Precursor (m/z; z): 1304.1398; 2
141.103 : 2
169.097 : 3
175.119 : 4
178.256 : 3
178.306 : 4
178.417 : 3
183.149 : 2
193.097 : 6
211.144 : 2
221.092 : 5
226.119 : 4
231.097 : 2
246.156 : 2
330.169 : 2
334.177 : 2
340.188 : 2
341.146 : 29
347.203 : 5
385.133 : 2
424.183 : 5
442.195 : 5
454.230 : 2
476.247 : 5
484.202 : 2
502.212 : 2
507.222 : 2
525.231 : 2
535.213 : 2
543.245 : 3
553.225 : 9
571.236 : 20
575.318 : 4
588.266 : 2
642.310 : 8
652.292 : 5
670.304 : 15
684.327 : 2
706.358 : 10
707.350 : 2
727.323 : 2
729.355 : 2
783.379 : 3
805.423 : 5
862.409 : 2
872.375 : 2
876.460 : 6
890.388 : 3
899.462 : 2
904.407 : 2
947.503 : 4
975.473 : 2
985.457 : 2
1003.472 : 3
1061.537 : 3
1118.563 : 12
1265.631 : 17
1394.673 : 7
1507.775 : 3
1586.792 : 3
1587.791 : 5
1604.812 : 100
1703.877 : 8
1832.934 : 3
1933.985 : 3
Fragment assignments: 141.103 int. PA-CO; 169.097 int. PA; 175.119 y1; 183.149 int. LP-CO; 193.097 a2; 211.144 int. LP; 221.092 b2; 226.119 int. PAG; 231.097 int. TE; 246.156 y2; 330.169 int. TEV; 334.177 b3; 340.188 int. PLE; 341.146 int. PAGD; 347.203 y3; 442.195 int. PAGDT; 476.247 y4; 571.236 int. PAGDTE; 575.318 y5; 706.358 y6; 805.423 y7; 876.460 y8; 904.407 b9; 947.503 y9; 975.473 a10; 985.457 b10-H2O; 1003.472 b10; 1061.537 y10; 1118.563 y11; 1265.631 y12; 1394.673 y13; 1586.792 y15-H2O; 1587.791 y15-NH3; 1604.812 y15; 1703.877 y16; 1832.934 y17; 1933.985 y18
Rank 1: GYLPAGDTEVPLEFGNAAVMVETAR, 99%
Modified residues: none
Elemental formula: C115H179N29O38S
Mass error: -1.4 ppm
Share of listed intensity explained: 77%
Bonds covered: 19 of 24
Precursor neutral mass: 2606.265 Da
Residues whose order the peaks leave open: G1-Y2, P4-D7, P11-L12

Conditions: Derived from Moorella thermoacetica ATCC 39073. Conditions of this sample: strain: ATCC 39073. The sample was digested using trypsin. Instrument: Orbitrap Fusion Lumos (fragmentation by HCD).